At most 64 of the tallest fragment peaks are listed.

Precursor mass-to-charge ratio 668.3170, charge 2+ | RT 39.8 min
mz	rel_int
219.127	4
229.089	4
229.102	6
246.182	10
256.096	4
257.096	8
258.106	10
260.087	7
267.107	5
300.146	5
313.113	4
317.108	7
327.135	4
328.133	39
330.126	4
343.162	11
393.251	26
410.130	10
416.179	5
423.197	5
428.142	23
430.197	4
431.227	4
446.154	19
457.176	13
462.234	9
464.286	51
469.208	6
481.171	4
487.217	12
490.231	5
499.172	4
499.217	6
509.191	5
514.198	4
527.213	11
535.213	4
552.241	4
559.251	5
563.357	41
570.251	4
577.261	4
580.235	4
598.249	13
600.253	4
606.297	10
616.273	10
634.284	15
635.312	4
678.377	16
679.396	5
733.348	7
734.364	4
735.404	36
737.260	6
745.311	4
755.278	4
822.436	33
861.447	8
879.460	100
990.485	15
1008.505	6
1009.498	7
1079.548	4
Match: C[Pyro-carbamidomethyl]LAEGSGDVAFVK 0.75
Ions assigned:
* 229.10 = a2
* 246.18 = y2
* 257.10 = b2
* 260.09 = internal SGD
* 317.11 = internal GSGD
* 328.13 = b3
* 343.16 = internal GDVA
* 393.25 = y3
* 431.23 = y9-H2O++
* 457.18 = b4
* 464.29 = y4
* 514.20 = b5
* 563.36 = y5
* 678.38 = y6
* 735.40 = y7
* 755.28 = b8-H2O
* 822.44 = y8
* 861.45 = y9-H2O
* 879.46 = y9
* 990.49 = y10-H2O
* 1008.51 = y10
* 1079.55 = y11

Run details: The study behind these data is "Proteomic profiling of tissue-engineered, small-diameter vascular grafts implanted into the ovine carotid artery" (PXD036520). Source species: Ovis aries. Proteins were proteolysed with trypsin. Measured on timsTOF Pro.